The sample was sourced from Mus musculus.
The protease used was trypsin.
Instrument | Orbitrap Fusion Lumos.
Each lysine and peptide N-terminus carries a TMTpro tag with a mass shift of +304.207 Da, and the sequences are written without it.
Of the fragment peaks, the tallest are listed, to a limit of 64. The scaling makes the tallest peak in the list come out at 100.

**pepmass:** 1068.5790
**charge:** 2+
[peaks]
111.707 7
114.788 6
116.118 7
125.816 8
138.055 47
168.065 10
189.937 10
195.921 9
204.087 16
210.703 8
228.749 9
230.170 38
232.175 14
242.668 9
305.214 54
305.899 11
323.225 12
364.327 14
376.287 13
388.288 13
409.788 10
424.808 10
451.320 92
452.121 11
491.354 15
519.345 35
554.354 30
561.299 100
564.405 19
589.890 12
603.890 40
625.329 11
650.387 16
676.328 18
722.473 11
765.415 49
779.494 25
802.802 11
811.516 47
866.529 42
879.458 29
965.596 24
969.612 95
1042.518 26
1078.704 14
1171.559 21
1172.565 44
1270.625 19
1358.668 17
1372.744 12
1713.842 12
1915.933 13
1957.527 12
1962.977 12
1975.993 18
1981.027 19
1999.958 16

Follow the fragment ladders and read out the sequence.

With a charge of 2+, the precursor at m/z 1068.5790 amounts to 2135.143 Da as a neutral molecule.

Stepping through the y ions from the C-terminus, beginning from water plus a proton (19.018):
y1 451.320: +432.302 = K(+304.21)
y2 564.405: +113.085 = L/I
y4 722.473: +158.068 = a gap consistent with A + S, or G + T
y5 779.494: +57.021 = G
y6 866.529: +87.035 = S
y7 965.596: +99.067 = V
What is left from the last y ion to MH+: 1170.55 = a gap, not read here

With a proton (1.007) as the starting point, the b ladder from the N-terminus reads:
b2 519.345: +518.338 = a gap consistent with L/I + T, after taking off the terminal +304.21
b3 650.387: +131.042 = M
b4 765.415: +115.028 = D
b5 879.458: +114.043 = N
b6 1042.518: +163.060 = Y
b7 1171.559: +129.041 = E
b8 1270.625: +99.066 = V

From these steps alone: [gap 518.338]MDNYEVSG[gap 158.068]LK. Any L could be I.

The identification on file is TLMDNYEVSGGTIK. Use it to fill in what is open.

The gap of 518.338 is [TMTpro]-TL, calculated 518.339.
The gap of 158.068 is GT, calculated 158.069.
Its calculated mass is 2135.143 Da, and the precursor gives 2135.143.

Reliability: high
Annotation: 305.21 -> cleaved tag | 451.32 -> y1 | 491.35 -> a2 | 519.35 -> b2 | 564.41 -> y2 | 650.39 -> b3 | 722.47 -> y4 | 765.42 -> b4 | 779.49 -> y5 | 866.53 -> y6 | 879.46 -> b5 | 965.60 -> y7 | 1042.52 -> b6 | 1171.56 -> b7 | 1270.63 -> b8